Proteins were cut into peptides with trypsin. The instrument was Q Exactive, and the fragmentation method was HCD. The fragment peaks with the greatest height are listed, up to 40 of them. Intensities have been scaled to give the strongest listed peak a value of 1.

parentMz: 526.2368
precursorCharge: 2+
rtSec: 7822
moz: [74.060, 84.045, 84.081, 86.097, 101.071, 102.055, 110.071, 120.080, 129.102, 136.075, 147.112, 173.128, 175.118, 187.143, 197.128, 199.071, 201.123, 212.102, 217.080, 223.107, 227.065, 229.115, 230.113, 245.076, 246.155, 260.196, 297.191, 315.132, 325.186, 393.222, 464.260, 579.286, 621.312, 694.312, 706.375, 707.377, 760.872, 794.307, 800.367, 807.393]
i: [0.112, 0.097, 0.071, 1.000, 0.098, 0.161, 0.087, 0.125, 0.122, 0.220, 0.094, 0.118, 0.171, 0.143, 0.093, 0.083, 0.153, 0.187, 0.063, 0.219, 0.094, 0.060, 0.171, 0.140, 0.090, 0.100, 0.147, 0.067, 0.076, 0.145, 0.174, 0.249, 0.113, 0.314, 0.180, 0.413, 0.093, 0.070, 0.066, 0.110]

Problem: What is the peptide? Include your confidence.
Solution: EDLDDAFAR
Reliability: 99%

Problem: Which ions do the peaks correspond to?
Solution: 84.045 (imm. E-H2O), 86.097 (imm. L/I), 102.055 (a1), 120.080 (imm. F), 175.118 (y1), 201.123 (int. DL-CO), 217.080 (a2), 227.065 (b2-H2O), 229.115 (int. DL), 245.076 (b2), 246.155 (y2), 393.222 (y3), 464.260 (y4), 579.286 (y5), 694.312 (y6), 807.393 (y7)

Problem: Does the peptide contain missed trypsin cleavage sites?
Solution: Zero.

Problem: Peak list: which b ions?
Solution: b2.

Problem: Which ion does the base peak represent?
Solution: mz=86.097; ion=imm. L/I; description=the immonium ion of leucine or isoleucine

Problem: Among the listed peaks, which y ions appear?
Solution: y1, y2, y3, y4, y5, y6 and y7.